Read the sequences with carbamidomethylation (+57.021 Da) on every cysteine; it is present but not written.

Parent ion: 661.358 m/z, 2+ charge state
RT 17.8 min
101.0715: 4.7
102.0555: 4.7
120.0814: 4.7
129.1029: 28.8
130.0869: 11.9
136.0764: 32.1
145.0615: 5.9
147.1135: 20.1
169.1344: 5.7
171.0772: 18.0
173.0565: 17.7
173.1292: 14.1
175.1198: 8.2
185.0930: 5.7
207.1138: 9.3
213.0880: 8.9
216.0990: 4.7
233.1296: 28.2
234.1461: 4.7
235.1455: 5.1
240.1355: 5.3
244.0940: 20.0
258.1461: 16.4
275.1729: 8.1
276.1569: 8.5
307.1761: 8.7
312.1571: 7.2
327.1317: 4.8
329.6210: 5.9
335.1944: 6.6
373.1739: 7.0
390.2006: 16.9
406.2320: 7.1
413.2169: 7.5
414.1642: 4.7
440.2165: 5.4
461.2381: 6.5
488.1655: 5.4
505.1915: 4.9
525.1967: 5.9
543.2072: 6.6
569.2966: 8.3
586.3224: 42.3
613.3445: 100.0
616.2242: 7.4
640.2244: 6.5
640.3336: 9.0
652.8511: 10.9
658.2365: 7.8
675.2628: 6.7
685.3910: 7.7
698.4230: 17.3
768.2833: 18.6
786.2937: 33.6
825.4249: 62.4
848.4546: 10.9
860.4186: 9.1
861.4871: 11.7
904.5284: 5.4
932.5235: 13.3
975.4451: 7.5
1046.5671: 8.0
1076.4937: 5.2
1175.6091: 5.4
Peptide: RVEITVYANEK
Assignment confidence: high
Calculated monoisotopic mass: 1320.7038 Da
Explained intensity: 27%
Bonds covered: 5 of 10
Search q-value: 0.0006
Precursor neutral mass: 1320.701 Da
Residues the ladder does not order: R1-V6
Assigned peaks:
immonium E: 102.0555
y1-H2O: 129.1029
y1-NH3: 130.0869
immonium Y: 136.0764
y1: 147.1135
y2-H2O: 258.1461
y2: 276.1569
y3-NH3: 373.1739
y3: 390.2006
y4: 461.2381
precursor-NH3++: 652.8511
b6: 698.4230
b7: 861.4871
a8: 904.5284
b8: 932.5235
b9: 1046.5671
b10: 1175.6091

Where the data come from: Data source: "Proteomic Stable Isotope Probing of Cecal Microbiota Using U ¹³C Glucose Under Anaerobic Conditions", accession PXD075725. The sample: organism: mouse cecal microbiota; treatment: 100% U-13C glucose labelling; medium: deoxygenated M9 medium with 0.3 g/L sodium thioglycolate; setting: anaerobic incubation. The digesting enzyme was trypsin. Recorded with HCD fragmentation (instrument: Orbitrap Fusion Lumos).